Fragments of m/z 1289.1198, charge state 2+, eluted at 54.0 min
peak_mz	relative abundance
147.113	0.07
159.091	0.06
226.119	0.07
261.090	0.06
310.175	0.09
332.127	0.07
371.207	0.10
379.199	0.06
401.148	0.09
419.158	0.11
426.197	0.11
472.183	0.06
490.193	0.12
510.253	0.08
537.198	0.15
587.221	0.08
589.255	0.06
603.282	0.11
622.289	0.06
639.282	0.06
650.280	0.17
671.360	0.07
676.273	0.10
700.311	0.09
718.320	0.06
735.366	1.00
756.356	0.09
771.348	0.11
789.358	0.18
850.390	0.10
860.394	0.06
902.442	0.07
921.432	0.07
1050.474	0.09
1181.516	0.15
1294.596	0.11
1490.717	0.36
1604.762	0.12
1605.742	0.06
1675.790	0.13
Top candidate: IASMEAWLANPVLMEADPQAEYK (confidence 99%)
Modified residues: none
Calculated monoisotopic mass: 2576.2291 Da
Share of listed intensity explained: 72%
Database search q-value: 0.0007
Source protein: Aconitase/3-isopropylmalate dehydratase large subunit alpha/beta/alpha domain-containing protein (PCOR1329_LOCUS37197, A0ABN9TAE3)
Location: 278-300
Order taken from the database: I1-A6, P11-V12, P18-Q19, A20-E21
Fragment ions: y6 = 735.366, y13 = 1490.717, b7 = 789.358, y10 = 1181.516, y15 = 1675.790, y14 = 1604.762, b7-H2O = 771.348, internal ASME = 419.158, b6 = 603.282, internal PQAE = 426.197, y11 = 1294.596, y7 = 850.390, internal AWL = 371.207, y9 = 1050.474, y2 = 310.175, y4 = 510.253, internal MEA = 332.127, internal PQ = 226.119, y1 = 147.113, y8 = 921.432, b8 = 902.442, internal ME = 261.090, y11-NH3++ = 639.282, W immonium = 159.091

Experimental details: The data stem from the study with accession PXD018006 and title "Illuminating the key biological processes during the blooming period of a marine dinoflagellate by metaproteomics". The biological source of the sample is Prorocentrum donghaiense. The sample: material: cells (field phytoplankton); setting: coastal sea, dinoflagellate bloom area; extract: tryptic peptides, high-pH reversed-phase fraction. Proteins were proteolysed with trypsin. Acquired on Q Exactive HF with HCD.